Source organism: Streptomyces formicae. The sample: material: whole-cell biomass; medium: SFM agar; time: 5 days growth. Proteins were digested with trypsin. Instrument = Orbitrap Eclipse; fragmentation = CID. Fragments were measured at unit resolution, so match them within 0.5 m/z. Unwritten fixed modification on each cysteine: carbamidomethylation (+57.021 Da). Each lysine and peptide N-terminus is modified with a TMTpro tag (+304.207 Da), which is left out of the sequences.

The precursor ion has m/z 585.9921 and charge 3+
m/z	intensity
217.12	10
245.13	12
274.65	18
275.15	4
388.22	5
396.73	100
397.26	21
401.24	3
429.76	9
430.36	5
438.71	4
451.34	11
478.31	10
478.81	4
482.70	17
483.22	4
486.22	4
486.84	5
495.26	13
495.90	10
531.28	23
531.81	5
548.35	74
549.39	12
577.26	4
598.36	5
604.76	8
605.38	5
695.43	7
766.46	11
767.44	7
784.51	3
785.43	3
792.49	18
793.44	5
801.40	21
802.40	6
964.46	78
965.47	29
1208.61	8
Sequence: FDYAYPFPK
Confidence: 99%
PTMs: only the fixed ones
Monoisotopic mass: 1754.9529 Da
Precursor error: +0.9 ppm
Explained intensity: 75%
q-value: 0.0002
Order not fixed by the main ion series: F1-A4
Fragment annotation: y4++ (396.73); b5 (964.46); y2 (548.35); b5 isotope (965.47); b6++ (531.28); b4 (801.40); y2++ (274.65); y4 (792.49); b5++ (482.70); y2 isotope (549.39); y1 (451.34); y5++ (478.31); b7 (1208.61); b7++ (604.76); y3 (695.43); b4 isotope (802.40); y4 isotope (793.44); b4++ (401.24)